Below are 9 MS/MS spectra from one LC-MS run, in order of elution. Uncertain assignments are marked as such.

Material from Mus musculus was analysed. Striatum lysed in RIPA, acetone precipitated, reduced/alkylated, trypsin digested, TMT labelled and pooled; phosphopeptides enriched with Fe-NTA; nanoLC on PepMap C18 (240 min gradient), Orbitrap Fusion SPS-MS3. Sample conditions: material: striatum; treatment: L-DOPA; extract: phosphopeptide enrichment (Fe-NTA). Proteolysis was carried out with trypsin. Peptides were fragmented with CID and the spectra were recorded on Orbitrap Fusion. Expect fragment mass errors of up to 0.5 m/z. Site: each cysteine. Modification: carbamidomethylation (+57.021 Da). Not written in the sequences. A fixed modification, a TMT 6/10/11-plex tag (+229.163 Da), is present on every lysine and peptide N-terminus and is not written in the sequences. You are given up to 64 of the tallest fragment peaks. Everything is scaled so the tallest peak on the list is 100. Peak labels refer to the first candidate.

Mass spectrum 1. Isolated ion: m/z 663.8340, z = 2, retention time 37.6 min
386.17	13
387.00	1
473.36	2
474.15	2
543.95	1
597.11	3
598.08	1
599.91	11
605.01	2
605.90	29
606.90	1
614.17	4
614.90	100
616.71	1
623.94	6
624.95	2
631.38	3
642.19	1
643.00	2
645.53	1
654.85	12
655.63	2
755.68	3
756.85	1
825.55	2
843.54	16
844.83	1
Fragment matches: 386.17 y3, 387.00 y3 isotope, 614.90 p-H3PO4^2, 654.85 p-H2O^2, 843.54 b7-H3PO4
Matches:
- AGTITST(+79.97)PNR (0.35)
- AGTIT(+79.97)STPNR (0.10)
- AGTITS(+79.97)TPNR (0.10)
Neutral mass: 1325.653 Da

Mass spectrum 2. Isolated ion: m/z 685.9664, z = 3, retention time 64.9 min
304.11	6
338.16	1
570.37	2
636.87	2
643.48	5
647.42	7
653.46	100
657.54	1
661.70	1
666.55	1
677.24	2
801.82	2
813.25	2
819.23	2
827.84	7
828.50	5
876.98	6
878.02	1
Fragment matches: 304.11 y2, 653.46 p-H3PO4^3, 827.84 b13-H3PO4^2, 876.98 b13^2
Matches:
- YYGVSS(+79.97)RDAAEEDER (0.30)
- YYGVS(+79.97)SRDAAEEDER (0.30)
Neutral mass: 2054.877 Da

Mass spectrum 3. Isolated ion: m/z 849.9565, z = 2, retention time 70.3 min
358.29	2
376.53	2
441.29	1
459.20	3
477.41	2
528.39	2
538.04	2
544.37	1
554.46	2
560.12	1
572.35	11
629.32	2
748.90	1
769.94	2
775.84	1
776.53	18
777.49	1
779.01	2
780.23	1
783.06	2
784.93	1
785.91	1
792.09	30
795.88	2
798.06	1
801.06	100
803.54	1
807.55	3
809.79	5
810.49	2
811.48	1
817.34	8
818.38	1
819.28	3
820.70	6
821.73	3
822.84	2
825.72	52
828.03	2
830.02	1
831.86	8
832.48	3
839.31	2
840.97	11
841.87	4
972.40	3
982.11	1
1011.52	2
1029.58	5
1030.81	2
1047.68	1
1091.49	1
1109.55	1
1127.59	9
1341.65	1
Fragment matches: 459.20 b2, 477.41 y2, 554.46 b3-H2O, 572.35 b3, 776.53 y5, 777.49 y5 isotope, 801.06 p-H3PO4^2, 840.97 p-H2O^2, 1029.58 y8-H3PO4, 1127.59 y8
Matches:
- QTLPSS(+79.97)PTTTK (0.60)
- QTLPS(+79.97)SPTTTK (0.35)
Neutral mass: 1697.898 Da

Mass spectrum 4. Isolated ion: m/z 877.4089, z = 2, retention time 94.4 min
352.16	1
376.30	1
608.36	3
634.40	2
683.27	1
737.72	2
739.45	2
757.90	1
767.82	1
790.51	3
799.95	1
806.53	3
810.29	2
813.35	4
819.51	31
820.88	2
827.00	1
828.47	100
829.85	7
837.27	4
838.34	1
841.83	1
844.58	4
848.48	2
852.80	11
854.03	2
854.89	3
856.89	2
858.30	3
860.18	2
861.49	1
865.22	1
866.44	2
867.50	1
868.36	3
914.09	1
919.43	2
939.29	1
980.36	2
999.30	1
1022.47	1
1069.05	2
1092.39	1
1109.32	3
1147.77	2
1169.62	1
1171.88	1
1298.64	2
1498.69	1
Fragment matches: 608.36 y3, 634.40 b3, 790.51 b5-H3PO4, 828.47 p-H3PO4^2, 848.48 y5-H2O, 866.44 y5, 867.50 y5 isotope, 868.36 p-H2O^2, 919.43 b6-H3PO4, 1022.47 y7-H3PO4, 1169.62 y8-H3PO4, 1298.64 y9-H3PO4
Matches:
- QEFS(+79.97)SEEMTK (0.50)
- QEFSS(+79.97)EEMTK (0.50)
Neutral mass: 1752.803 Da

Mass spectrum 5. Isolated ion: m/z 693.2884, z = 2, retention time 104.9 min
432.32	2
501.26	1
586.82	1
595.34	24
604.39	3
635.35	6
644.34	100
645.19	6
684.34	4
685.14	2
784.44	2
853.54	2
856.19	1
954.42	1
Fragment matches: 432.32 b2, 501.26 b3-H3PO4, 644.34 p-H3PO4^2, 684.34 p-H2O^2, 784.44 b5, 853.54 b6-H3PO4
Matches:
- SDS(+79.97)NAS(+79.97)FLR (0.98)
Modified residues: phosphorylation on S3 and phosphorylation on S6; Neutral mass: 1384.562 Da

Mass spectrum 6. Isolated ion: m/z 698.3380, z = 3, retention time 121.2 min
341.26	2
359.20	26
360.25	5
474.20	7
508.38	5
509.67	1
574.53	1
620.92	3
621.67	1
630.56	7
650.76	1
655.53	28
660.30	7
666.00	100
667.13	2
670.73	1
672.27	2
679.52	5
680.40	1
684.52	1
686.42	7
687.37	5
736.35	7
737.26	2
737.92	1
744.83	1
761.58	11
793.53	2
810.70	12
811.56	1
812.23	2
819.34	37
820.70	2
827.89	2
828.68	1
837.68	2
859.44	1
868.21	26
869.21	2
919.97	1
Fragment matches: 341.26 y3-H2O, 359.20 y3, 360.25 y3 isotope, 474.20 y4, 508.38 b2, 620.92 b6^2, 630.56 y9-H3PO4^2, 655.53 b7-H3PO4^2, 666.00 p-H3PO4^3, 679.52 y9^2, 686.42 y6, 736.35 b4, 737.26 b4 isotope, 761.58 b9-H3PO4^2, 793.53 y11^2, 810.70 b9^2, 819.34 b10-H3PO4^2, 868.21 b10^2
Matches:
- YDLDFKS(+79.97)PDDPSR (0.99)
Modified residues: phosphorylation on S7; Neutral mass: 2091.992 Da

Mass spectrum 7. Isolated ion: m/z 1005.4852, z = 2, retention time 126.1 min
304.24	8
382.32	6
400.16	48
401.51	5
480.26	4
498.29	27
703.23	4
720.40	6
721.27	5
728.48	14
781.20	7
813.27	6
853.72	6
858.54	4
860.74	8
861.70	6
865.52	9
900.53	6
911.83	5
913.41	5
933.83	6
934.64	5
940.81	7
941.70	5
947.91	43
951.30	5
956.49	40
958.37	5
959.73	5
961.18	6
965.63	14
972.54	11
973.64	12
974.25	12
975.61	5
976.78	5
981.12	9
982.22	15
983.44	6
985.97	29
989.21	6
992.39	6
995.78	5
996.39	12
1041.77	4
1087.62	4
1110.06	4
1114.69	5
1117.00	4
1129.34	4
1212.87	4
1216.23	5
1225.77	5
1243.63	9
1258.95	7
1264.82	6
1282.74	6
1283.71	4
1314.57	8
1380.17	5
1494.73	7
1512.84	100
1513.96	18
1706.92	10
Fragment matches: 304.24 y2, 400.16 b2-H3PO4, 480.26 b2-H2O, 498.29 b2, 728.48 y6, 900.53 y8, 913.41 b7-H3PO4, 956.49 p-H3PO4^2, 996.39 p-H2O^2, 1114.69 y10, 1225.77 y11-H2O, 1243.63 y11, 1282.74 b10, 1283.71 b10 isotope, 1314.57 y12, 1494.73 y14-H2O, 1512.84 y14, 1513.96 y14 isotope, 1706.92 b14
Matches:
- ST(+79.97)PTAEDVTAPLVDER (0.65)
- S(+79.97)TPTAEDVTAPLVDER (0.30)
Neutral mass: 2008.956 Da

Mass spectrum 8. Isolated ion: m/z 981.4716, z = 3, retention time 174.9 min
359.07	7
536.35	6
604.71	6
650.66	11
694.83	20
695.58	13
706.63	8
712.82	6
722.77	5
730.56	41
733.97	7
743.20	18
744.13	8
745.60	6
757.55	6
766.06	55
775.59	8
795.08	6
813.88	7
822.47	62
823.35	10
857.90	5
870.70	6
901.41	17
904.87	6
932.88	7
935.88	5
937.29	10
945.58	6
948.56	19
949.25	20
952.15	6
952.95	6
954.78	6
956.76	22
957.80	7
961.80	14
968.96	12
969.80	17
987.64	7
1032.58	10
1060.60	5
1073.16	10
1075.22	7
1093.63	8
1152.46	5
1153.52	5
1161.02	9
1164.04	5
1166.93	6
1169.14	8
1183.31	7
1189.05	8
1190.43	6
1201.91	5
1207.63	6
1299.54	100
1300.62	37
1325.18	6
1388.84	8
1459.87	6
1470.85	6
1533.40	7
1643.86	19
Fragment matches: 359.07 b1, 650.66 y11^2, 694.83 b11^2, 706.63 y12^2, 730.56 b12^2, 743.20 b5, 744.13 b5 isotope, 766.06 b13^2, 822.47 b14^2, 949.25 p-H3PO4^3, 1032.58 b8, 1299.54 y11, 1300.62 y11 isotope, 1388.84 b11, 1459.87 b12, 1643.86 b14
Matches:
- EPTSVSDSENIAAIPS(+79.97)PVTS(+79.97)PVLSR (0.35)
- EPTSVSDSENIAAIPSPVTS(+79.97)PVLS(+79.97)R (0.25)
- EPTSVSDSENIAAIPSPVT(+79.97)S(+79.97)PVLSR (0.10)
- EPTSVSDSENIAAIPS(+79.97)PVTSPVLS(+79.97)R (0.10)
Neutral mass: 2941.393 Da

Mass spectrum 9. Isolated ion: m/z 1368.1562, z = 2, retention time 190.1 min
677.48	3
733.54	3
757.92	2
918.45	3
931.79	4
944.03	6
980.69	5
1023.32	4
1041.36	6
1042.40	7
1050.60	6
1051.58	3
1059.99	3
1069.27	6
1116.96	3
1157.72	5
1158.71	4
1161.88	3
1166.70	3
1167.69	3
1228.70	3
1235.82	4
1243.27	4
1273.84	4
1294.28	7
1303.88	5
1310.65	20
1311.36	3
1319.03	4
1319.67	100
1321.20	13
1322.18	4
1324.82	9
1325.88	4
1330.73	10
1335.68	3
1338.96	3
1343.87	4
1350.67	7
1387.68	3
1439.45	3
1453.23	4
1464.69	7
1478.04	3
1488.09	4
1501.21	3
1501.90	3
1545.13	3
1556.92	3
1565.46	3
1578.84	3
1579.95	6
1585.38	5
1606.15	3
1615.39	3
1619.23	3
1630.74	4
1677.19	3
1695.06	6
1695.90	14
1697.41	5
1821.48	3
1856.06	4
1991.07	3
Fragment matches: 1023.32 b7-H2O, 1041.36 b7, 1157.72 y8, 1158.71 y8 isotope, 1330.73 b10-H2O, 1387.68 y10, 1695.06 y13
Matches:
- S(+79.97)AEDLTDGSYDDILNAEQLK (0.35)
- SAEDLT(+79.97)DGSYDDILNAEQLK (0.20)
- SAEDLTDGSY(+79.97)DDILNAEQLK (0.05)
Neutral mass: 2734.298 Da